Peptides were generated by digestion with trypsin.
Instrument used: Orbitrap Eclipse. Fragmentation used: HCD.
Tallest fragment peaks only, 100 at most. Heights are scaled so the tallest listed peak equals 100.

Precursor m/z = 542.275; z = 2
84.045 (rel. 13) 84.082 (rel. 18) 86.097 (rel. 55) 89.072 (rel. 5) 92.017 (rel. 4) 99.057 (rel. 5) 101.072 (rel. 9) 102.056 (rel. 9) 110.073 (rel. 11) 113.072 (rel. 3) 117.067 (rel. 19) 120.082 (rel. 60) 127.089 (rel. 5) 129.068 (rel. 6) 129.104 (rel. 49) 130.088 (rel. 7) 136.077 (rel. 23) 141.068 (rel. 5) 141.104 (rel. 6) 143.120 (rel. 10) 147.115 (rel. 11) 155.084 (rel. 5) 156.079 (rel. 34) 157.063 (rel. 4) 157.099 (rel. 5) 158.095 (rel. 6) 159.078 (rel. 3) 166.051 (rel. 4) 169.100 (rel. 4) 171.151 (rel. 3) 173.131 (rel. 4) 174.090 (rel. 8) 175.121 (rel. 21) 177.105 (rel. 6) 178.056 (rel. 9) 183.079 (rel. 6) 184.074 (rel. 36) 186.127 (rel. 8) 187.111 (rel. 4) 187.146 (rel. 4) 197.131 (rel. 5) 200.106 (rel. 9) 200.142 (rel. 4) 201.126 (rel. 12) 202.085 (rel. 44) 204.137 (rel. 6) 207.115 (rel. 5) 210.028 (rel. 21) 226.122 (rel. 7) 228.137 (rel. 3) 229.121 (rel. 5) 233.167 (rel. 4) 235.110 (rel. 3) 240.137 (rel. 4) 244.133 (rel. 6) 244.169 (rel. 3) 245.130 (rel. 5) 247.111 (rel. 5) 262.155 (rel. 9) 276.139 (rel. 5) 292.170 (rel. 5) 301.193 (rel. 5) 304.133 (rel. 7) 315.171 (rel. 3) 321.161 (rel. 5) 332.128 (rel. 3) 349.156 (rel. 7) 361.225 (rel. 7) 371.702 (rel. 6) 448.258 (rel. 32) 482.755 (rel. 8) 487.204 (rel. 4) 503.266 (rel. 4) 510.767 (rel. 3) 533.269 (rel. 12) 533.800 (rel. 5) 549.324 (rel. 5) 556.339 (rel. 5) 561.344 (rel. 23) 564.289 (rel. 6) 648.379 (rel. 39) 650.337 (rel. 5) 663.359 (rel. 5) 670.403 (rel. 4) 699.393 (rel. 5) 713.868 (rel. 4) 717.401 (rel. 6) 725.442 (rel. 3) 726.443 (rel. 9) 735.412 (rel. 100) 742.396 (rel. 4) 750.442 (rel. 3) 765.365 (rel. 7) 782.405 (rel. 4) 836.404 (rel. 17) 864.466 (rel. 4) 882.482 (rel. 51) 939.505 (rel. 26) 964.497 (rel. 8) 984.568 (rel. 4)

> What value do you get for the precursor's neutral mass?
Result 1082.535 Da; calc: (m/z − 1.00728) × 2.

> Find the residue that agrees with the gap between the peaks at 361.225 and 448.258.
Observed 87.033, residue mass 87.032, matched to serine (S).

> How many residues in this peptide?
Its length is 10 residues.

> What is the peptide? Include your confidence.
* [Carbamidomethyl]-SGFSSISVSR (strong)

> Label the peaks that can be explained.
imm. L/I 86.097; a1 117.067; imm. F 120.082; y1-17 158.095; int. SV-18 169.100; int. SI-28 173.131; a2 174.090; y1 175.121; b2-18 184.074; int. SV 187.111; int. SI 201.126; b2 202.085; int. FS-28 207.115; int. FS 235.110; y2-17 245.130; y2 262.155; a3 321.161; b3 349.156; y3 361.225; y4 448.258; y5 561.344; y6 648.379; y7-18 717.401; y7 735.412; y8-18 864.466; y8 882.482; y9 939.505